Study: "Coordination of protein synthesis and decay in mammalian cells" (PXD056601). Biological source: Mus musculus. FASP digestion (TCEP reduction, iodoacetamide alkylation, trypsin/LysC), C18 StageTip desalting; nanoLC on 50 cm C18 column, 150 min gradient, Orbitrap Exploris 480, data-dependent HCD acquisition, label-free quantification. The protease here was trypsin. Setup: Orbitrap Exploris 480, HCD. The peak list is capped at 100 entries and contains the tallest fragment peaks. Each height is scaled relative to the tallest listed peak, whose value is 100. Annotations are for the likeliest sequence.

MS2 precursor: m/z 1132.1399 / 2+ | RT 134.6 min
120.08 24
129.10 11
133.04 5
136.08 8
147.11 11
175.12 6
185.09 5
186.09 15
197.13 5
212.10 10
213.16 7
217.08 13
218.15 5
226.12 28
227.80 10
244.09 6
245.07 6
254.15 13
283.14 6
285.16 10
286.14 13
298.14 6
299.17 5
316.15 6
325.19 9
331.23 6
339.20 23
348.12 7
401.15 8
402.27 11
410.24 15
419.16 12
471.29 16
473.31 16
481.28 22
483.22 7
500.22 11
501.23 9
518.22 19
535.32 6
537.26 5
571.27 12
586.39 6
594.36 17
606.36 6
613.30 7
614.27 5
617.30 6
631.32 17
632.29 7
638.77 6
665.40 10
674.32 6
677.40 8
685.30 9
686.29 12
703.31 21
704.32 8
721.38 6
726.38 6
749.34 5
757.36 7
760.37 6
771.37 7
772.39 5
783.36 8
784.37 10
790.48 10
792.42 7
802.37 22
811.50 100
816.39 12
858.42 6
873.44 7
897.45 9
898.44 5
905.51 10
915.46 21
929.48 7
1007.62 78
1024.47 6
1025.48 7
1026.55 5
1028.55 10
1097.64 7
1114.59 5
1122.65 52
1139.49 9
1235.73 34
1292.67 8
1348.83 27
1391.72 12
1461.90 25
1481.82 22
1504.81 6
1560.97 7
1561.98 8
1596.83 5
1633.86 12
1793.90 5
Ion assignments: 811.50: y8, 1007.62: y10, 1122.65: y11, 1235.73: y12, 226.12: int PQ, 1348.83: y13, 1461.90: y14, 339.20: int PQI, 802.37: b8, 481.28: int PQIAA, 703.31: b7, 915.46: b9, 594.36: int PQIAAL, 473.31: y5, 186.09: b2, 410.24: int PQIA, 217.08: int SE, 419.16: int SEMA, 686.29: b7-NH3, 147.11: y1, 402.27: y4, 129.10: y1-H2O, 784.37: b8-H2O, 285.16: b3, 1028.55: b10, 897.45: b9-H2O, 501.23: b5, 685.30: b7-H2O, 325.19: int VPQ, 1561.98: y15 isotope, 213.16: int VL, 1560.97: y15, 483.22: b5-H2O, 348.12: int SEM, 535.32: int PVPQI, 316.15: int VSE, 331.23: y3, 606.36: int PVPQIA, 586.39: y6, 298.14: int VSE-H2O, 197.13: int PV, 898.44: b9-NH3, 218.15: y2
Peptide: GQVSEMAVLLIDPVPQIAALAK
Estimated confidence: 99%
Lower-ranked matches: n/a
Molecular formula: C102H175N25O30S; Monoisotopic mass: 2262.2657 Da; Explained intensity: 60%; Cleavages seen: 16 of 21; From protein: Condensin complex subunit 1 (Ncapd2, Q8K2Z4); Observed mass: 2262.265 Da